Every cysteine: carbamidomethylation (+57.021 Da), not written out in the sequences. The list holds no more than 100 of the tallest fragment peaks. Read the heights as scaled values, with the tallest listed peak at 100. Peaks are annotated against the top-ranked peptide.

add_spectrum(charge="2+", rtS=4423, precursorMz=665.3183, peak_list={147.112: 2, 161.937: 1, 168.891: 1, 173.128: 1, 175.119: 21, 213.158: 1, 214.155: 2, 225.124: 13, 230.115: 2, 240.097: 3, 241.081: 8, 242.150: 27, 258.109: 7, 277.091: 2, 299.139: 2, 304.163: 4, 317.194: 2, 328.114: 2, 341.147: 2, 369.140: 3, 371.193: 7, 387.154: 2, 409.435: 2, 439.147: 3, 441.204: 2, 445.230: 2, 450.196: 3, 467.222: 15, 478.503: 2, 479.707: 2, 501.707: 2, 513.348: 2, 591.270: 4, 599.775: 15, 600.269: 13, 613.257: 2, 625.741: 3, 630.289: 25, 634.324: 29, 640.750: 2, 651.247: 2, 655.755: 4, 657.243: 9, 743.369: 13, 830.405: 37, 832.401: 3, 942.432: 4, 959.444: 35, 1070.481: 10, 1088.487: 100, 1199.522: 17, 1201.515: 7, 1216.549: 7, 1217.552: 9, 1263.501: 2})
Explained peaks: y1 +R at 175.119; y2 +E at 304.163; y3 +Y at 467.222; y4 +Y at 630.289; y5 +L at 743.369; y6 +S at 830.405; y7 +E at 959.444; y8 +E at 1088.487; y9 +Q at 1216.549; b2 +IQ at 242.150; b3 +E at 371.193; y3-NH3 at 450.196; y4-NH3 at 613.257; y7-NH3 at 942.432; y8-H2O at 1070.481; y9-NH3 at 1199.522; y9-H2O++ at 599.775; y9-NH3++ at 600.269; b2-NH3 at 225.124; a2 at 214.155; internal QE-CO at 230.115; internal QE-H2O at 240.097; internal QE at 258.109; y9 isotope at 1217.552
ID: IQEESLYYER, very high
Formula: C59H88N14O21 | Theoretical neutral mass: 1328.6248 Da | Error: -2.1 ppm | Bonds covered: 9 of 9 | From protein: Fused isobutyryl-CoA mutase (icmF, A0A162G9V9) | Residues: 965-974 | Species: Bdellovibrio bacteriovorus

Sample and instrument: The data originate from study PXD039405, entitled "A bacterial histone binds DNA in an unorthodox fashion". Enzyme used for proteolysis: trypsin. Fragmentation technique: HCD.